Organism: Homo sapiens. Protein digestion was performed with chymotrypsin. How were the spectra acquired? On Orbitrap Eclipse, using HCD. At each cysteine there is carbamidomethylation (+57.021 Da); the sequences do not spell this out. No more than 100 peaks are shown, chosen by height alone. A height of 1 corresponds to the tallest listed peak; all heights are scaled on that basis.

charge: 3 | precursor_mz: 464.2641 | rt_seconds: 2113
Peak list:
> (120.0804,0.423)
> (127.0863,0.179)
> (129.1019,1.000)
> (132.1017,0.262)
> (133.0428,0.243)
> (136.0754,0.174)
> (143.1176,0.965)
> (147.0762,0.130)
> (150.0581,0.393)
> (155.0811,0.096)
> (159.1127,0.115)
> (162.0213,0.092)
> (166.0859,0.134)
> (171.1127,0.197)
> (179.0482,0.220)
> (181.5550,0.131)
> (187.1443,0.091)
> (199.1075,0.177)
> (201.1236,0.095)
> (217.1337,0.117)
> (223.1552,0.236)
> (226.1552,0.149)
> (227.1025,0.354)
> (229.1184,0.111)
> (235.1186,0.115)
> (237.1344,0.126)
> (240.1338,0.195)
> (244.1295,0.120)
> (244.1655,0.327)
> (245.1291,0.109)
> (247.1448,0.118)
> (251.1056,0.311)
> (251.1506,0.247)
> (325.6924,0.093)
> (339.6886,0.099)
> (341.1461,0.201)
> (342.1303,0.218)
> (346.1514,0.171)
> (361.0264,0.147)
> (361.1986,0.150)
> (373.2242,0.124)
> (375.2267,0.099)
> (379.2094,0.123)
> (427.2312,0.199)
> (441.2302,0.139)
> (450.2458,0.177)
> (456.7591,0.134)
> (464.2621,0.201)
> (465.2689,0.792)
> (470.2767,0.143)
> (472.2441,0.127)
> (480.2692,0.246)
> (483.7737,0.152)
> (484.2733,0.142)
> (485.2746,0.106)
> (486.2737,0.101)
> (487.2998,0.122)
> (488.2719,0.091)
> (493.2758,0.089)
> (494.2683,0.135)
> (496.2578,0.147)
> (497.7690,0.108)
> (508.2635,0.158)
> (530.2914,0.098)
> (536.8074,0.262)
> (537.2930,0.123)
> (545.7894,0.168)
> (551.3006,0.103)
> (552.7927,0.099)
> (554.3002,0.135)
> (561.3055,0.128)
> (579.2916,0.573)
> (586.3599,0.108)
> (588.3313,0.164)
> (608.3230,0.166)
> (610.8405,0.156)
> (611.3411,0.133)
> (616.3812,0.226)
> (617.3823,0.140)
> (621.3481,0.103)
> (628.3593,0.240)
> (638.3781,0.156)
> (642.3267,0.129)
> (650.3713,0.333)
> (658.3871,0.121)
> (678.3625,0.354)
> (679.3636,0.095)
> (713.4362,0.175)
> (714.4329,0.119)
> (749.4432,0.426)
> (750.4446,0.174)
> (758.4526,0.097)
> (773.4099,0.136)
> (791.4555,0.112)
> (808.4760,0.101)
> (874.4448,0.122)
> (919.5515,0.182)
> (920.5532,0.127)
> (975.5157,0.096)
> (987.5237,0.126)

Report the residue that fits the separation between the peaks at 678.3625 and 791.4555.
Here the gap is 113.0930, a match for leucine or isoleucine (L/I) with its residue mass of 113.0841.

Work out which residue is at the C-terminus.
L/I (leucine or isoleucine).

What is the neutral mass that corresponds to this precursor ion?
Take the m/z, subtract 1.00728, multiply what remains by 3, and you get 1389.770 Da.

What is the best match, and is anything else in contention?
GIVHRDLKPENL, probability 99%

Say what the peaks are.
y1 at 132.1017, a2 at 143.1176, b2 at 171.1127, y2-NH3 at 229.1184, b6^2 at 339.6886, p^3 at 464.2621, y4 at 472.2441, y8-H2O^2 at 483.7737, y8-H2O^2 iso1 at 484.2733, y9-NH3^2 at 552.7927, y9^2 at 561.3055, y10^2 at 610.8405, y10^2 iso1 at 611.3411, b11-H2O^2 at 621.3481, a6 at 650.3713, y11-H2O^2 at 658.3871, b6 at 678.3625, b6 iso1 at 679.3636, b7 at 791.4555, b8 at 919.5515, b8 iso1 at 920.5532